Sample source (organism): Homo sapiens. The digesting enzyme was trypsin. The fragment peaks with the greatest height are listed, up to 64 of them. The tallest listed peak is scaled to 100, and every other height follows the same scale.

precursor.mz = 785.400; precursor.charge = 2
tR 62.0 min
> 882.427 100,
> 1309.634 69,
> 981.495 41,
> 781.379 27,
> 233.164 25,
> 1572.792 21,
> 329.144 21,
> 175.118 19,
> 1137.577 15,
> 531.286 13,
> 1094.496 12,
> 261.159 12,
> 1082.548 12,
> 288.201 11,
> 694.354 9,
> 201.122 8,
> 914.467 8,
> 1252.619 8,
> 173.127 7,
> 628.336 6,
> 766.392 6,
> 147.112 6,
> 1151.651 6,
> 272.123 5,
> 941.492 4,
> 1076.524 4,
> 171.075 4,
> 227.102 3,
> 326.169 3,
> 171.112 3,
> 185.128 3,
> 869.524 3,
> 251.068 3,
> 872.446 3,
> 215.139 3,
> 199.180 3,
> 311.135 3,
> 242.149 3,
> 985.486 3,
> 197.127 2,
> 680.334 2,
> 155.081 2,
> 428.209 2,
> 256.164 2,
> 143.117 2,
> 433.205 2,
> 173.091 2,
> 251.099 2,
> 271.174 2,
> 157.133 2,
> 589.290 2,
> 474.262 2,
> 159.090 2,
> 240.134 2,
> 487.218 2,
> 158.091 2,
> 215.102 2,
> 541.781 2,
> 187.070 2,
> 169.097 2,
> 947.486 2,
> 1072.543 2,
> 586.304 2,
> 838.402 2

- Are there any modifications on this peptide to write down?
  Reportable modification: yes; formylation on K5.

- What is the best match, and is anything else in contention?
  FLGDK(+27.99)VTSYGGELR (90%)

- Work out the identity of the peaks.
  internal LG-CO 143.117, y1-NH3 158.091, internal LG 171.112, internal VT-CO 173.127, y1 175.118, internal GE 187.070, internal VT 201.122, a2 233.164, internal SY 251.099, internal K(+27.99)V 256.164, b2 261.159, y2-NH3 271.174, internal DK(+27.99) 272.123, y2 288.201, internal GDK(+27.99) 329.144, internal GDK(+27.99)V 428.209, b4 433.205, y4 474.262, y5 531.286, b5 589.290, y6 694.354, y7 781.379, y8 882.427, y9 981.495, y10 1137.577, y11 1252.619, y12 1309.634